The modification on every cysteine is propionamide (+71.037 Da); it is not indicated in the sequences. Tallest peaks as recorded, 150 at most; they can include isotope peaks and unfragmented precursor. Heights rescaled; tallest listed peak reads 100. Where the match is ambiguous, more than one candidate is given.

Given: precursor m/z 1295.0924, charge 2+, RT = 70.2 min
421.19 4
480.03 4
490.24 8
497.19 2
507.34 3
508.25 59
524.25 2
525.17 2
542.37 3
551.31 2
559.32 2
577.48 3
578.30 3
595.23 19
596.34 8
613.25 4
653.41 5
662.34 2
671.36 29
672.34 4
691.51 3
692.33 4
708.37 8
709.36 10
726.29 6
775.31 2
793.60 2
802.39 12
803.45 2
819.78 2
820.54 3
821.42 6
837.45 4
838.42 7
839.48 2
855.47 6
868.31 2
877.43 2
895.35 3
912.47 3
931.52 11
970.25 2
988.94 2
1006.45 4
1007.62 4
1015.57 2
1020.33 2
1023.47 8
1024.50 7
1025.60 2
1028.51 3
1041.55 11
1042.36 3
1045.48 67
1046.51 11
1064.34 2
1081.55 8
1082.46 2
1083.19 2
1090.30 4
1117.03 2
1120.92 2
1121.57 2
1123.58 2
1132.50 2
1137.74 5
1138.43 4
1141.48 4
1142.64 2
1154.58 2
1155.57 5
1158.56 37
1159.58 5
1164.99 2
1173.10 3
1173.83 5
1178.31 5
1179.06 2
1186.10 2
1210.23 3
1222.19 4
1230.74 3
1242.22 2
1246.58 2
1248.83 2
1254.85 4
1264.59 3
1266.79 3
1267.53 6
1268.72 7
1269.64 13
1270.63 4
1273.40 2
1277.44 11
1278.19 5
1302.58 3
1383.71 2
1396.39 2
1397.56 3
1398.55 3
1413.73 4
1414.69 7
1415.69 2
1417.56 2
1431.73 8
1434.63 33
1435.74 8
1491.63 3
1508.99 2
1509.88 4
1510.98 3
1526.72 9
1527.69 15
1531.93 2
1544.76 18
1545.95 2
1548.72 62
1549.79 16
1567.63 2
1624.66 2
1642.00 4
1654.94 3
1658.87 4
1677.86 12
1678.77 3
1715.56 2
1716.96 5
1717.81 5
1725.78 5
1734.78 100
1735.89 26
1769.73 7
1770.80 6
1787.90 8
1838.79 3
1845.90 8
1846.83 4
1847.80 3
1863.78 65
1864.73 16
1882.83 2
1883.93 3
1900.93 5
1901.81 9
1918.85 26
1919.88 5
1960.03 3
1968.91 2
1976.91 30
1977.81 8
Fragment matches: 490.24 (y4-18) | 508.25 (y4) | 524.25 (b5-18) | 525.17 (b5-17) | 542.37 (b5) | 595.23 (b6-18) | 613.25 (b6) | 653.41 (y5-18) | 671.36 (y5) | 672.34 (y5 iso1) | 708.37 (b7-18) | 709.36 (b7-17) | 802.39 (y6) | 803.45 (y6 iso1) | 837.45 (b8-18) | 838.42 (b8-17) | 855.47 (b8) | 895.35 (b9-17) | 912.47 (b9) | 931.52 (y7) | 1023.47 (b10-18) | 1028.51 (y8-17) | 1041.55 (b10) | 1042.36 (b10 iso1) | 1045.48 (y8) | 1046.51 (y8 iso1) | 1081.55 (y18(2+)) | 1138.43 (b11-17) | 1155.57 (b11) | 1158.56 (y9) | 1159.58 (y9 iso1) | 1269.64 (y10-18) | 1302.58 (b12) | 1413.73 (b13-18) | 1414.69 (b13-17) | 1415.69 (b13-17 iso1) | 1431.73 (b13) | 1434.63 (y11) | 1435.74 (y11 iso1) | 1526.72 (b14-18) | 1527.69 (b14-17) | 1544.76 (b14) | 1545.95 (b14 iso1) | 1548.72 (y12) | 1549.79 (y12 iso1) | 1658.87 (b15) | 1677.86 (y13) | 1678.77 (y13 iso1) | 1734.78 (y14) | 1735.89 (y14 iso1) | 1769.73 (b16-18) | 1787.90 (b16) | 1845.90 (y15-18) | 1863.78 (y15) | 1864.73 (y15 iso1) | 1900.93 (b17-18) | 1901.81 (b17-17) | 1918.85 (b17) | 1919.88 (b17 iso1) | 1976.91 (y16) | 1977.81 (y16 iso1)
Sequence: ENLANALEGENFEINEMYPTYK
Assignment confidence: high
Intensity explained: 76%
Backbone bonds with an ion: 15 of 21
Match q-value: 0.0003
Neutral mass: 2588.170 Da
Order not shown by the fragments: E1-A4, P19-K22

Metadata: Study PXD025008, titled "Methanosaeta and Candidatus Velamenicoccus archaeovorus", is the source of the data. Experimental condition: run type: fraction series; organism: Methanosaeta and Candidatus Velamenicoccus archaeovorus (enrichment culture); material: cells; medium: methanogenic medium with limonene as carbon source; fraction: gel slice 10. Digest: trypsin. Instrument: LTQ Orbitrap Velos; fragmentation: CID. Fragment tolerance: 0.5 m/z.